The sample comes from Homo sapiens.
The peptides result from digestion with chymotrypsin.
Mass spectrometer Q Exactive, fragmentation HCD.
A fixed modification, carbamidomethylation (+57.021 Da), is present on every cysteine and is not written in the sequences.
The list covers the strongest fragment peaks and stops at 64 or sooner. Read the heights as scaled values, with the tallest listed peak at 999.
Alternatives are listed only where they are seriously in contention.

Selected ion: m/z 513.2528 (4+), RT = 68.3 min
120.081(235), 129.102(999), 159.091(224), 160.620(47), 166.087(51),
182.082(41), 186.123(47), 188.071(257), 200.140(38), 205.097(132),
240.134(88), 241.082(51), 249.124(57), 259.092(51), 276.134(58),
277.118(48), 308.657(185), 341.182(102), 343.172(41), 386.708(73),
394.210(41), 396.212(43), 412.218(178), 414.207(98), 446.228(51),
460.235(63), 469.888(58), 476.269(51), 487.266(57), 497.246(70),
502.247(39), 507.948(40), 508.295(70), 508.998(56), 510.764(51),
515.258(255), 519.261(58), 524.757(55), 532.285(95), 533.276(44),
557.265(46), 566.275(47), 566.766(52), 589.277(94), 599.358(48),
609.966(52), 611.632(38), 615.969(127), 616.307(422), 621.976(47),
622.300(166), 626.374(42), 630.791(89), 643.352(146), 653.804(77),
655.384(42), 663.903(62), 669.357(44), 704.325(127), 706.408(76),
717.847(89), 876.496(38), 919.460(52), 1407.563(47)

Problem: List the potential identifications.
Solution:
1. GREATKFEEEEKPDKAW, 99%

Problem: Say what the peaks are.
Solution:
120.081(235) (immonium F), 129.102(999) (n/a), 159.091(224) (immonium W), 160.620(47) (n/a), 166.087(51) (n/a),
182.082(41) (n/a), 186.123(47) (n/a), 188.071(257) (n/a), 200.140(38) (internal KA), 205.097(132) (y1),
240.134(88) (n/a), 241.082(51) (internal EE-H2O), 249.124(57) (b5-H2O^2), 259.092(51) (internal EE), 276.134(58) (y2),
277.118(48) (internal FE), 308.657(185) (y5^2), 341.182(102) (internal KPD), 343.172(41) (b3), 386.708(73) (b7-H2O^2),
394.210(41) (n/a), 396.212(43) (n/a), 412.218(178) (internal PDKA), 414.207(98) (b4), 446.228(51) (n/a),
460.235(63) (b8^2), 469.888(58) (y11^3), 476.269(51) (n/a), 487.266(57) (a5), 497.246(70) (b5-H2O),
502.247(39) (n/a), 507.948(40) (n/a), 508.295(70) (n/a), 508.998(56) (precursor-NH3^4), 510.764(51) (n/a),
515.258(255) (b5), 519.261(58) (y4), 524.757(55) (b9^2), 532.285(95) (n/a), 533.276(44) (n/a),
557.265(46) (y9-H2O^2), 566.275(47) (y9^2), 566.766(52) (n/a), 589.277(94) (b10^2), 599.358(48) (n/a),
609.966(52) (n/a), 611.632(38) (n/a), 615.969(127) (b16^3), 616.307(422) (y5), 621.976(47) (n/a),
622.300(166) (n/a), 626.374(42) (n/a), 630.791(89) (y10^2), 643.352(146) (b6), 653.804(77) (b11^2),
655.384(42) (n/a), 663.903(62) (n/a), 669.357(44) (n/a), 704.325(127) (y11^2), 706.408(76) (n/a),
717.847(89) (b12^2), 876.496(38) (n/a), 919.460(52) (b8), 1407.563(47) (n/a)

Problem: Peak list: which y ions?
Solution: y1, y2, y4, y5, y9, y10 and y11.

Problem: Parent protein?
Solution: Protein PRRC2B (PRRC2B, Q5JSZ5), residues 1014 to 1030.